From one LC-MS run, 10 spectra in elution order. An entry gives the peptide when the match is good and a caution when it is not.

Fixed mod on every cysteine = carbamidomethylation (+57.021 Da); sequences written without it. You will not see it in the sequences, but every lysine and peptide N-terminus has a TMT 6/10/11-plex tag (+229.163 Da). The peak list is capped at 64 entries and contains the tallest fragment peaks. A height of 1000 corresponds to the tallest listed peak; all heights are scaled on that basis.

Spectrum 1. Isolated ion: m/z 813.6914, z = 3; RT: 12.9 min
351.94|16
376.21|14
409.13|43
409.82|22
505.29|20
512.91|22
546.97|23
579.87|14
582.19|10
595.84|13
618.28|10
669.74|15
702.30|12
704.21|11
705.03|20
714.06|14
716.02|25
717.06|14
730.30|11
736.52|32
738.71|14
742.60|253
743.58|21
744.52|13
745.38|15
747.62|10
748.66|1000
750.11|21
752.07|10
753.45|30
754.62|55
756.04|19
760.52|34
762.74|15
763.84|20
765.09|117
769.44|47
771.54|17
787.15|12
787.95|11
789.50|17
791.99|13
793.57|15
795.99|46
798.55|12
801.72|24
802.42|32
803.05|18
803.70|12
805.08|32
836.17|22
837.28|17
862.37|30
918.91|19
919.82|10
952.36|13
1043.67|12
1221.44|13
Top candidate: unassigned

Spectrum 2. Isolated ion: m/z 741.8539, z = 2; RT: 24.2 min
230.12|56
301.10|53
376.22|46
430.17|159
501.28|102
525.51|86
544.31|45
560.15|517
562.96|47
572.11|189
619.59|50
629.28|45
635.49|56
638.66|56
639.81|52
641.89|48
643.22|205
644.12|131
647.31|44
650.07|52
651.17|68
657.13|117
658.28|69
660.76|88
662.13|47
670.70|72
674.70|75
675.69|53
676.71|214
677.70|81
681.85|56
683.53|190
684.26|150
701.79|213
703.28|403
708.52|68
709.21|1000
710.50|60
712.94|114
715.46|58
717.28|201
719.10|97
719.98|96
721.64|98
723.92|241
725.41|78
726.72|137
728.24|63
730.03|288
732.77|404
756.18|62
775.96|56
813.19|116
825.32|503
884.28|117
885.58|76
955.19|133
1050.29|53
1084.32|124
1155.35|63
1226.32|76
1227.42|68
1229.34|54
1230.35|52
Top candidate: AEAAALS(ph)PQCR, 95%
Identified fragments: 560.15: y4, 301.10: b1, 430.17: b2, 501.28: b3, 572.11: b4, 643.22: b5, 756.18: b6, 629.28: y5-H3PO4, 813.19: y7-H3PO4, 884.28: y8-H3PO4, 955.19: y9-H3PO4, 1084.32: y10-H3PO4, 825.32: b7-H3PO4, 544.31: a4, 732.77: precursor-H2O 2+

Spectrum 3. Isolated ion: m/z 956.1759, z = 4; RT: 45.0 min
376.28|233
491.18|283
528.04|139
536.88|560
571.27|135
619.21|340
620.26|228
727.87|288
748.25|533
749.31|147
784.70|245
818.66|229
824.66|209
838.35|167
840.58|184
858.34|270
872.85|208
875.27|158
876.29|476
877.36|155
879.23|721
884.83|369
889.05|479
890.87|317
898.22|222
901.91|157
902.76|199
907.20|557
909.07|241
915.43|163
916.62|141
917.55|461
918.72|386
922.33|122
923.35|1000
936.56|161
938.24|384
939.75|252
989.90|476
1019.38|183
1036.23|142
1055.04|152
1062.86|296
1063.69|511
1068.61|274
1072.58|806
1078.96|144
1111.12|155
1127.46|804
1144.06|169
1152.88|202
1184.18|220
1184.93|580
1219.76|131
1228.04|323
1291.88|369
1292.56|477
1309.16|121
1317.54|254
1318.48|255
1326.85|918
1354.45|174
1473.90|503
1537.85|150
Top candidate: no peptide assigned

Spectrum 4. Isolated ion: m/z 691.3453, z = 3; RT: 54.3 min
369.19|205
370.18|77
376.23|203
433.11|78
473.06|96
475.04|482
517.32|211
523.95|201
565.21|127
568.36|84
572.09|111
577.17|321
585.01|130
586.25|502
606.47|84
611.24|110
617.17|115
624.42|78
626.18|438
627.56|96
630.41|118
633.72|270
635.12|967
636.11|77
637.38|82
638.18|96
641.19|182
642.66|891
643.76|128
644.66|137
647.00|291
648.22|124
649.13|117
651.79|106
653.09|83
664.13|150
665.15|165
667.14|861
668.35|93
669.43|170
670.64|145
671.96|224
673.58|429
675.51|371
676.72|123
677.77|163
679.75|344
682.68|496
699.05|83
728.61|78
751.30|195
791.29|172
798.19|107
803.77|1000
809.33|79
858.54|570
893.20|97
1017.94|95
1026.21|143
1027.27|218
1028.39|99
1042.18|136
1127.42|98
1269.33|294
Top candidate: no reliable match

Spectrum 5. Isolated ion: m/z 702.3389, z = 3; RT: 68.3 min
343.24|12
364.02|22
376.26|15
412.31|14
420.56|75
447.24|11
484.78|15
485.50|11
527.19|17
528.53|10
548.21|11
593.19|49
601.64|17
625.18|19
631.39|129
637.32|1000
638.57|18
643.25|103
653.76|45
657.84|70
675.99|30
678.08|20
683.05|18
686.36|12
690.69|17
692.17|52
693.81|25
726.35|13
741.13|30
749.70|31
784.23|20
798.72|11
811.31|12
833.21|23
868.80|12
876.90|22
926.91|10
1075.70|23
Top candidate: IS(ph)DS(ph)ESEELPKPR, 70%; IS(ph)DSES(ph)EELPKPR, 20%
Identified fragments (best match): 364.02: y4 2+, 420.56: y5 2+, 593.19: y8 2+, 657.84: y9 2+, 741.13: y10 2+, 692.17: y10-H3PO4 2+, 749.70: y11-H3PO4 2+, 833.21: y12-H3PO4 2+

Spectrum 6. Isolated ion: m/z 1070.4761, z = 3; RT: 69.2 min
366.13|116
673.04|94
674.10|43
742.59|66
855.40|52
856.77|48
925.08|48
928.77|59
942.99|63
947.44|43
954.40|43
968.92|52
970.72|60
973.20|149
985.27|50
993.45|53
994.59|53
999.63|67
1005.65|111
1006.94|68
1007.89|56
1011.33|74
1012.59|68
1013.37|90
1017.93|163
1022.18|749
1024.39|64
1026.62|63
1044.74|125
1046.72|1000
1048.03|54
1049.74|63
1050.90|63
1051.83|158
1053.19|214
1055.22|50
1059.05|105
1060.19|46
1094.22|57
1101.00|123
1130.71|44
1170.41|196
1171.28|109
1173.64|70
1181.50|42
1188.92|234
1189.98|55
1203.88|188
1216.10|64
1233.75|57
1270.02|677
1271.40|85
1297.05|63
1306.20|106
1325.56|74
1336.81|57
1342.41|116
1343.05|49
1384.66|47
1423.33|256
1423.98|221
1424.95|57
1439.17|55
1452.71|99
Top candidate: no confident match

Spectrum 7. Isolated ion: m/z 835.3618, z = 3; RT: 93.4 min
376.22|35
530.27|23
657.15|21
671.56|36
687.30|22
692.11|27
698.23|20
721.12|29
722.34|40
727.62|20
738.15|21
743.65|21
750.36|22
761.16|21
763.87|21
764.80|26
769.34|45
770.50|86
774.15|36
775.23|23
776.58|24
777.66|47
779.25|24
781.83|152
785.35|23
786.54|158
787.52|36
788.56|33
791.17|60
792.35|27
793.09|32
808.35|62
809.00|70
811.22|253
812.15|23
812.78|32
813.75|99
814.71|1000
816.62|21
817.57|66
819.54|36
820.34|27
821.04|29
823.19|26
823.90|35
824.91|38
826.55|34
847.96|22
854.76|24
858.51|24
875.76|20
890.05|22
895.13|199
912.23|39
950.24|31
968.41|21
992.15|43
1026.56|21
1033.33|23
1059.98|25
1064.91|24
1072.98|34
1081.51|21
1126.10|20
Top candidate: no reliable match

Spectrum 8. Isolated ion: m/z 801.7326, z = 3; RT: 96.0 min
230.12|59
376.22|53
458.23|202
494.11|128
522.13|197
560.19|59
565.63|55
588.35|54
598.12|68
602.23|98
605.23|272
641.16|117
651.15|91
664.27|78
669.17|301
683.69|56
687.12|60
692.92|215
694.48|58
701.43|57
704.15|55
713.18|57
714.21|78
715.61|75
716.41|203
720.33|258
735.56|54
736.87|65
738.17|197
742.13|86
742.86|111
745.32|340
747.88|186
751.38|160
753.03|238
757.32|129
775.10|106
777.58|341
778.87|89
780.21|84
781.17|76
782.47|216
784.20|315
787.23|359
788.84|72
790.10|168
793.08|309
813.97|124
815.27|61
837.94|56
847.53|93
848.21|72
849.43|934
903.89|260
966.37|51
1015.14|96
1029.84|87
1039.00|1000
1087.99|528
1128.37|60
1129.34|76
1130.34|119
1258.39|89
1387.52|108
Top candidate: unknown

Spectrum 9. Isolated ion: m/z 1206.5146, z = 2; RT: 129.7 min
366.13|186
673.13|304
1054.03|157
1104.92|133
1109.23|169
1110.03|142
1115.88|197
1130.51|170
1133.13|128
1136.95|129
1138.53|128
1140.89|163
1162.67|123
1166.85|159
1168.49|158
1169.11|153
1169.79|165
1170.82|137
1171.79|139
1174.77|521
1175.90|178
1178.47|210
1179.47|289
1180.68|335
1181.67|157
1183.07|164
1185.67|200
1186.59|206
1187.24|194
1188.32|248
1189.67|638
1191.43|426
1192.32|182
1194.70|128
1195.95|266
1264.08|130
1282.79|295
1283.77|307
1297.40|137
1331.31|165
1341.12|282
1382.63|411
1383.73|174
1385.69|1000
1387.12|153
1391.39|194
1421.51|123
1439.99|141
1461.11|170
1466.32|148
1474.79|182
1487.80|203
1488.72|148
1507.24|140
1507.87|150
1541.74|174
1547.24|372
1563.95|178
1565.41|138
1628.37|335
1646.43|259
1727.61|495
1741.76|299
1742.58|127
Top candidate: no reliable match

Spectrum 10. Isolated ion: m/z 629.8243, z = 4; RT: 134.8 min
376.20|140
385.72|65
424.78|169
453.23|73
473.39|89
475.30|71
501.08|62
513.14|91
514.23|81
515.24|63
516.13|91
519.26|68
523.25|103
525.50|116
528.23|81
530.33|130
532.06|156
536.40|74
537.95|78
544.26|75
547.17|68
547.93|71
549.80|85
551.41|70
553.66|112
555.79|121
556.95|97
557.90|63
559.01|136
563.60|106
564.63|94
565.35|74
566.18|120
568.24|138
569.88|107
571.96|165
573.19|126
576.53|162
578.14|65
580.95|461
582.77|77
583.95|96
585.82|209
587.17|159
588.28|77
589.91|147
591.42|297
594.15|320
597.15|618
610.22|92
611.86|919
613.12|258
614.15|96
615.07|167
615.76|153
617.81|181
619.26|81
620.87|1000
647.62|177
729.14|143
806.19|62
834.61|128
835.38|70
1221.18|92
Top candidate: VSTPPPPGT(ph)AIRAM(ox)PVY(ph)K, 10%; VST(ph)PPPPGTAIRAM(ox)PVY(ph)K, 10%; VS(ph)TPPPPGTAIRAM(ox)PVY(ph)K, 5%
Identified fragments (best match): 376.20: y1, 619.26: y2, 519.26: y10 3+, 523.25: b9-H3PO4 2+, 559.01: b10-H3PO4 2+, 729.14: b13-H3PO4 2+ or y10-H3PO4 2+

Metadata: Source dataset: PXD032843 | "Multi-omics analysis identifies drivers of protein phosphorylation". Sample species: Mus musculus. The sample: strain: Collaborative Cross strains (mixed in multiplex); material: liver; treatment: fasted 6 hours; extract: Fe-NTA phosphopeptide enrichment; multiplexed samples: male and female mice of 58 Collaborative Cross strains plus pooled reference. Enzyme: trypsin. These are CID spectra. Fragment masses are of low resolution, good to about 0.5 m/z.